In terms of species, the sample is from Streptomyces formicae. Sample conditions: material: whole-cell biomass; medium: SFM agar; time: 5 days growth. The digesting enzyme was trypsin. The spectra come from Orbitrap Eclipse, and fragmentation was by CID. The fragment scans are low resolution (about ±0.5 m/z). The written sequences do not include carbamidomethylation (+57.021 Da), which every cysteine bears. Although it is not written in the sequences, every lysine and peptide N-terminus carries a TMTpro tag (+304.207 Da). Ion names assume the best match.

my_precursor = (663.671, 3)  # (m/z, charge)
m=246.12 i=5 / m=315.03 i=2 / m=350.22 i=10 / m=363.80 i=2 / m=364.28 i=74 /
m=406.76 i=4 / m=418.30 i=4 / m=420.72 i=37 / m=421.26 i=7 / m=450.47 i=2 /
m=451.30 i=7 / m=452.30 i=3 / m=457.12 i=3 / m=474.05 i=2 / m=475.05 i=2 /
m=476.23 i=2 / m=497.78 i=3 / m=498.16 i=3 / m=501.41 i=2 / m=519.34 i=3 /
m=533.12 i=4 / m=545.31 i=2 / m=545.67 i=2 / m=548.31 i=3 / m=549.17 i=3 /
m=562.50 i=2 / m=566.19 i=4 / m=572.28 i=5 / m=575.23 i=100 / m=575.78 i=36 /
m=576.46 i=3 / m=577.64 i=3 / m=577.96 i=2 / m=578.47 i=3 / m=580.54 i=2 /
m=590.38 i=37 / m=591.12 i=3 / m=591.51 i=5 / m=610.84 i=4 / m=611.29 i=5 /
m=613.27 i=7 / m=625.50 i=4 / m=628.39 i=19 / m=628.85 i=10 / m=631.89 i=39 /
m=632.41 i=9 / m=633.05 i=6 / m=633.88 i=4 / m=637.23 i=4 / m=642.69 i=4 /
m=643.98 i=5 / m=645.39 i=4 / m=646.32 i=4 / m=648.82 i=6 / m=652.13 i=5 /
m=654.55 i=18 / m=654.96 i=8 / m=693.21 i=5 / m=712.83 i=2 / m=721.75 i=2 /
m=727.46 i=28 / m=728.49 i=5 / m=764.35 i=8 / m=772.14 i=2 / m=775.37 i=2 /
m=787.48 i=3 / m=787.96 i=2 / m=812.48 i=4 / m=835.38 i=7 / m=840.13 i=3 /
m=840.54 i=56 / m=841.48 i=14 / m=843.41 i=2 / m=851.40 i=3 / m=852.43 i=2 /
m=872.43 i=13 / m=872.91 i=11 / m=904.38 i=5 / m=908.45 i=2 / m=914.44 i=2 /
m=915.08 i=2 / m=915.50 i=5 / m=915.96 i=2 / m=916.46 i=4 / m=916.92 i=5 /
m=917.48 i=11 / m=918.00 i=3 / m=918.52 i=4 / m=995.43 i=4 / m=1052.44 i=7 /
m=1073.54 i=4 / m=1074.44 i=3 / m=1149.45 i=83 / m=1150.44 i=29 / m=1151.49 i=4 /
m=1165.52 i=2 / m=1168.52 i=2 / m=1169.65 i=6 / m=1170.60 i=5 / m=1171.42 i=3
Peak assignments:
y2: 246.12
b4^2: 364.28
b5^2: 420.72
b2: 519.34
y11^2: 575.23
b3: 590.38
y12^2: 631.89
b10^2: 648.82
y6: 693.21
b4: 727.46
b4 iso1: 728.49
y7: 764.35
y8: 835.38
b5: 840.54
b5 iso1: 841.48
b14^2: 872.43
y9: 995.43
y10: 1052.44
y11: 1149.45
y11 iso1: 1150.44
Assignment: ITAHLPGCAACSAEAR [high, 99%]
PTMs: only the fixed ones | Calculated monoisotopic mass: 1987.9893 Da | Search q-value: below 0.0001 | Protein match: Mycothiol-dependent maleylpyruvate isomerase metal-binding domain-containing protein (KY5_1783c, A0A291Q4Y1) | Position in protein: 28-43 | Precursor neutral mass: 1987.991 Da | Stretches of unproven order: I1-T2, C11-E14, A15-R16